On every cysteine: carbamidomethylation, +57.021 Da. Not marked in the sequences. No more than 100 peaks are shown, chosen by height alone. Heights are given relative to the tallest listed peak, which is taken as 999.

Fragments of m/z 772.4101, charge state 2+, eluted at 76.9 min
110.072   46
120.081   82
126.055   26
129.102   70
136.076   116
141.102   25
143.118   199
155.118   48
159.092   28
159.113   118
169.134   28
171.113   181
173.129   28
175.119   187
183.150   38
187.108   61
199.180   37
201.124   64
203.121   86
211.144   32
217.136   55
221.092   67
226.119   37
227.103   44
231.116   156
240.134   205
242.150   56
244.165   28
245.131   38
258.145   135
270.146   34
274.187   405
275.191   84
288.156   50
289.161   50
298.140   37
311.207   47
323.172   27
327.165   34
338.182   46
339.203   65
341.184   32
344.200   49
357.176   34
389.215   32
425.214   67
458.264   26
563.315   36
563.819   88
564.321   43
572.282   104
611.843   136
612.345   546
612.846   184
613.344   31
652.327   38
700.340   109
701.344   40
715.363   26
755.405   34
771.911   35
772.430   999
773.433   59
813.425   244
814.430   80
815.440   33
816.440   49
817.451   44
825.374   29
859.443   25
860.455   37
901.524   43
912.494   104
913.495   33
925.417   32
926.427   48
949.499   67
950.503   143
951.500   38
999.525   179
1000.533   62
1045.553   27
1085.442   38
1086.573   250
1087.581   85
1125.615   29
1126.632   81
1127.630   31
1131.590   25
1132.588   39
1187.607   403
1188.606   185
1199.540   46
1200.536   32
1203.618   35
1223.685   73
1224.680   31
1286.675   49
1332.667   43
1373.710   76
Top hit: GISVTSSVLQFSYR (99%)
Modified residues: none; Calculated monoisotopic mass: 1542.8042 Da; Species: Myxococcus xanthus
Ion assignments:
120.08 → imm. F
136.08 → imm. Y
143.12 → a2+
159.11 → SV-CO internal
171.11 → b2+
173.13 → IS-CO internal
175.12 → y1+
187.11 → SV internal
201.12 → IS internal
240.13 → b3-H2O+
242.15 → LQ internal
258.15 → b3+
270.15 → SVT-H2O internal
288.16 → SVT internal
338.18 → y2+
339.20 → b4-H2O+
425.21 → y3+
458.26 → b5+
572.28 → y4+
700.34 → y5+
701.34 → y5+ iso1
813.43 → y6+
814.43 → y6+ iso1
815.44 → y6+ iso2
912.49 → y7+
913.50 → y7+ iso1
999.53 → y8+
1000.53 → y8+ iso1
1187.61 → y10+
1188.61 → y10+ iso1
1286.68 → y11+
1373.71 → y12+

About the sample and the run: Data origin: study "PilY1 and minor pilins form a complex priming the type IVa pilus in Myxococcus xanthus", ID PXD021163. The biological source of the sample is Myxococcus xanthus DK 1622. Sample details: strain: DK1622 derivative. The proteins were cleaved with trypsin. Spectra were acquired on Q Exactive.